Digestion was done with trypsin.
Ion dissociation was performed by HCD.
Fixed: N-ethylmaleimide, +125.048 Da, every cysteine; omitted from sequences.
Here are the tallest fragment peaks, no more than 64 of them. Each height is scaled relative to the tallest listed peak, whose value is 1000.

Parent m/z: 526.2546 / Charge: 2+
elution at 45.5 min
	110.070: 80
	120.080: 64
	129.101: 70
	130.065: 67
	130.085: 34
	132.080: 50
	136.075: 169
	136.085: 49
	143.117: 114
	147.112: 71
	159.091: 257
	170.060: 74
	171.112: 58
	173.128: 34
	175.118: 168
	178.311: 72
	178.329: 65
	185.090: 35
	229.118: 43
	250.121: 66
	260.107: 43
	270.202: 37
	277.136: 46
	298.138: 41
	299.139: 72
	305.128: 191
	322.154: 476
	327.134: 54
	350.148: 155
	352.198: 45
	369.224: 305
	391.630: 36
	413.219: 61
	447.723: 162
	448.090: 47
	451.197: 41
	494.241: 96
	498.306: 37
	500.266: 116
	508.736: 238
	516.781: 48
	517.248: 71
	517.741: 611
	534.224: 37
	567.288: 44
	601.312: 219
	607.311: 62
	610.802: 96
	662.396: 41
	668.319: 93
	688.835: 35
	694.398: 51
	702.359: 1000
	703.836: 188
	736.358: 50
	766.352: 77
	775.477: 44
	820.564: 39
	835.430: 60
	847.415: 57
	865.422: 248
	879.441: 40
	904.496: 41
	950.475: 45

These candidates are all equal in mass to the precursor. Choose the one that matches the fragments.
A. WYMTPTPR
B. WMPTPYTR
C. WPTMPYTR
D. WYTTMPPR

D, peptide WYTTMPPR.

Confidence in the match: 0.99
Ions assigned: 136.075 (imm Y), 159.091 (imm W), 175.118 (y1), 322.154 (a2), 350.148 (b2), 352.198 (y3-NH3), 369.224 (y3), 451.197 (b3), 500.266 (y4), 517.248 (prec-H2O++), 517.741 (prec-NH3++), 601.312 (y5), 702.359 (y6), 847.415 (y7-H2O), 865.422 (y7)